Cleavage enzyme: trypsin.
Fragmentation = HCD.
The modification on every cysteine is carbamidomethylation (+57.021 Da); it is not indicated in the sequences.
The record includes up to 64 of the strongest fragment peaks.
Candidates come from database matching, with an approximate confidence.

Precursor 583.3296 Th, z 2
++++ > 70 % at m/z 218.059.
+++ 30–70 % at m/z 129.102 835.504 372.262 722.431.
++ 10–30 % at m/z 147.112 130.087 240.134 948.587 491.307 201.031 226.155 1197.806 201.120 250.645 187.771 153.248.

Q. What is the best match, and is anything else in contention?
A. GCILNVHPKK
Confidence: 99%
Close rivals: none

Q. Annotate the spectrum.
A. y1-H2O+ = 129.102, y1-NH3+ = 130.087, y1+ = 147.112, b2+ = 218.059, internal PK = 226.155, y3+ = 372.262, y4-H2O+ = 491.307, y6+ = 722.431, y7+ = 835.504, y8+ = 948.587

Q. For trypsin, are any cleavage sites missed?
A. 1 (after K9).

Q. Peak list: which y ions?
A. y1, y3, y6, y7 and y8.